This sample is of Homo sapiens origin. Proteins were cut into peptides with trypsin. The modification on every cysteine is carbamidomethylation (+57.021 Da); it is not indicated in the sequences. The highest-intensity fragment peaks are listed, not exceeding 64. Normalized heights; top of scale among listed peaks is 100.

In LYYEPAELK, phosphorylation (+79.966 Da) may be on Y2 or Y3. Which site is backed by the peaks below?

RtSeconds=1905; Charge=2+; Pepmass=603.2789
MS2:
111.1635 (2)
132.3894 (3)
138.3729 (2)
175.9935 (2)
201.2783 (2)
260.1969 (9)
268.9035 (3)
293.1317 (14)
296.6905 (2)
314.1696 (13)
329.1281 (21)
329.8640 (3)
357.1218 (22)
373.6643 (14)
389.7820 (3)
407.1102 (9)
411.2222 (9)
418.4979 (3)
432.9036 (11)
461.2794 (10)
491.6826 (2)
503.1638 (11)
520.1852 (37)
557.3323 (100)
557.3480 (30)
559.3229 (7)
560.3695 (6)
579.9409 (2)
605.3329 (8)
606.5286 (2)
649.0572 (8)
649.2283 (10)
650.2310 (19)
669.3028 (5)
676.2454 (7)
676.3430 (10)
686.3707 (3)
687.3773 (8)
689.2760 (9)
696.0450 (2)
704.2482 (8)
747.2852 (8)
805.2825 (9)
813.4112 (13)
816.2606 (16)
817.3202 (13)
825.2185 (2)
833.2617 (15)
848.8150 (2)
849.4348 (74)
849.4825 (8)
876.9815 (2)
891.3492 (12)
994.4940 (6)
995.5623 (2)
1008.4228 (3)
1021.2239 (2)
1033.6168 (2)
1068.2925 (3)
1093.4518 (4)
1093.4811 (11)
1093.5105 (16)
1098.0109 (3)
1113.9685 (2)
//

The peptide is LY[+79.9663]YEPAELK; the site is Y2. A modification at Y2 accounts for b2 at 357.1218 and y7 at 849.4348, whereas one at Y3 does not.

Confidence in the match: 0.99
Assignments:
y2 260.1969
internal AEL 314.1696
a2 329.1281
b2 357.1218
internal PAEL 411.2222
b3 520.1852
y5 557.3323
b4 649.2283
y6 686.3707
b6 817.3202
y7 849.4348